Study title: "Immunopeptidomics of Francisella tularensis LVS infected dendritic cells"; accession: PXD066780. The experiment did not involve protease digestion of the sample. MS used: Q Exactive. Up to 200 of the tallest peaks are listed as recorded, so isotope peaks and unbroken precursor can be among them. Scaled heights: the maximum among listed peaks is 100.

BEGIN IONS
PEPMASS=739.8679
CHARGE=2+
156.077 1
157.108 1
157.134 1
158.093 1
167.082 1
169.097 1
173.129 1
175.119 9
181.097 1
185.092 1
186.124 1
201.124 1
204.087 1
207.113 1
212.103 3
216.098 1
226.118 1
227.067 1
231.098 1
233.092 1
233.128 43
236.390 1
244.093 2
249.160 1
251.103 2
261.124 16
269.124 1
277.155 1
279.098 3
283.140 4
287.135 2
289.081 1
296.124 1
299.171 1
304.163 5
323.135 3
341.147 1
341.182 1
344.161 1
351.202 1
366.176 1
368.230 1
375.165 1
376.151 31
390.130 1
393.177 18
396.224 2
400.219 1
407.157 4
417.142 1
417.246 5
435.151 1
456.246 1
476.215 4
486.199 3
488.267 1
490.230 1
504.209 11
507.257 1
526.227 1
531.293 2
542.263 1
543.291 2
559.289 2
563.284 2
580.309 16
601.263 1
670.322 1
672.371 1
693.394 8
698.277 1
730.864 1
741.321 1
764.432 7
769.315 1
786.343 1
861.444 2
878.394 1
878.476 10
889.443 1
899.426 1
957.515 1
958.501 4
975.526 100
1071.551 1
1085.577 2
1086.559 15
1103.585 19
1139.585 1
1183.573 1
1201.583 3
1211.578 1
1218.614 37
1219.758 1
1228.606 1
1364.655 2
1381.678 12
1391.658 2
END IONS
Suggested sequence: PYDQPNAIYIER [99%]
Modified residues: none
Source protein: Sortilin-related receptor (Sorl1, O88307)
Protein positions: 257-268
Taxon: Mus musculus
Identified fragments:
  157.108 y1-H2O
  158.093 y1-NH3
  175.119 y1
  212.103 internal PN
  216.098 internal DQ-CO
  226.118 internal QP
  233.128 a2
  244.093 internal DQ
  249.160 internal IY-CO
  251.103 internal YD-CO
  261.124 b2
  277.155 internal IY
  279.098 internal YD
  283.140 internal PNA
  287.135 y2-NH3
  299.171 internal NAI
  304.163 y2
  341.147 internal DQP
  376.151 b3
  396.224 internal PNAI
  400.219 y3-NH3
  407.157 internal YDQ
  417.246 y3
  476.215 a4
  486.199 b4-H2O
  488.267 y8++
  504.209 b4
  543.291 y9-H2O++
  559.289 internal PNAIY
  563.284 y4-NH3
  580.309 y4
  601.263 b5
  672.371 internal PNAIYI
  693.394 y5
  698.277 b6-NH3
  730.864 p-H2O++
  764.432 y6
  769.315 b7-NH3
  786.343 b7
  861.444 y7-NH3
  878.476 y7
  899.426 b8
  957.515 y8-H2O
  958.501 y8-NH3
  975.526 y8
  1085.577 y9-H2O
  1086.559 y9-NH3
  1103.585 y9
  1201.583 y10-NH3
  1218.614 y10
  1364.655 y11-NH3
  1381.678 y11